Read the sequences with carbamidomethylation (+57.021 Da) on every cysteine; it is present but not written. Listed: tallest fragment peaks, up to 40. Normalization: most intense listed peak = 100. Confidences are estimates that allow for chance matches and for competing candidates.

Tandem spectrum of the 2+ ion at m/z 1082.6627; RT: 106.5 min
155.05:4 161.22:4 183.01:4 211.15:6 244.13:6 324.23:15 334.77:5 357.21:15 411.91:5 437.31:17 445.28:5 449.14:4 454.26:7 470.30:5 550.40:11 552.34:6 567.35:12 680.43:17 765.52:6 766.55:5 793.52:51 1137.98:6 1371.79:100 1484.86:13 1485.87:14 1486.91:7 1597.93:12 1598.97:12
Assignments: y(4) 445.28, y(14) 1371.79, y(15) 1484.86, y(16) 1597.93, b(2) 244.13, b(4) 454.26, b(5) 567.35, b(6) 680.43, b(7) 793.52, y(3)-NH3 357.21, a(7) 765.52, internal PI 211.15, internal PII 324.23, internal PIIL 437.31, internal PIILI 550.40, y(15) iso1 1485.87
Possible peptides: {"KDPIILIPSAASSILTVANIK": "90%"}
Mods: none; Molecular formula: C99H174N24O29; Monoisotopic mass: 2163.2879 Da; Error: +10.6 ppm; Matched intensity: 82%; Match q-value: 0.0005; Protein match: Cell division control protein 73 (CDC73, Q06697); Protein positions: 236-256; Protein's organism: Saccharomyces cerevisiae; Neutral mass: 2163.311 Da; Residues the ladder does not order: K1-D2, P3-I4, P8-V17, A18-K21

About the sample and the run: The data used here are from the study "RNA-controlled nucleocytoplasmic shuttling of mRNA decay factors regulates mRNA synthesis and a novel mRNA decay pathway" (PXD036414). Sampled organism(s): Saccharomyces cerevisiae. Sample details: treatment: anti-FLAG pull-down (bait Xrn1-FLAG); extract: SDS-PAGE in-gel tryptic digest. Digestion: trypsin. The spectra come from Q Exactive, and fragmentation was by HCD.